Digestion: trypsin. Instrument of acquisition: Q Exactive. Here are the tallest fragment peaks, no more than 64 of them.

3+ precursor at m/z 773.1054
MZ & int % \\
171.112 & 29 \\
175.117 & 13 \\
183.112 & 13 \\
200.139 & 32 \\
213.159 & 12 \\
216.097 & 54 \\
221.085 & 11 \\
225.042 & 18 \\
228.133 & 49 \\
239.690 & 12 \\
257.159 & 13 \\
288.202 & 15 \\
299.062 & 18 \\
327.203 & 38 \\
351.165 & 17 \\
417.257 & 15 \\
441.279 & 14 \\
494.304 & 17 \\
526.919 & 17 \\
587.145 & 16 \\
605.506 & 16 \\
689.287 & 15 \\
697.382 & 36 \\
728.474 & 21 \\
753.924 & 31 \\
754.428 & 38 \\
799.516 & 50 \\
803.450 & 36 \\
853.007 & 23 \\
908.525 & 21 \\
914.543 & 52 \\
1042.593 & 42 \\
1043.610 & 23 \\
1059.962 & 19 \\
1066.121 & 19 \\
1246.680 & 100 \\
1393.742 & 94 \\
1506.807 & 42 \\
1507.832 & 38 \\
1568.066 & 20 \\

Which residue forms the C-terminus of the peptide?
R (arginine).

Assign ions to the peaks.
175.117 (y1 +R); 288.202 (y2 +L); 728.474 (y6); 799.516 (y7 +A); 914.543 (y8 +D); 1042.593 (y9 +Q); 1246.680 (y11 +GF); 1393.742 (y12 +F); 697.382 (y12++); 753.924 (y13++ +L); 803.450 (y14++ +V); 853.007 (y15++ +V); 171.112 (b2 +GI); 908.525 (y16-NH3++); 200.139 (internal QV-CO); 213.159 (internal VL); 216.097 (internal SQ); 228.133 (internal QV); 327.203 (internal VQV); 441.279 (internal VNKV); 754.428 (y13++ isotope)

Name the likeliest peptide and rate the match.
GISQVQVVLFGFQDAVNKVLR
Confidence in the match: 99%
Other possibilities: none found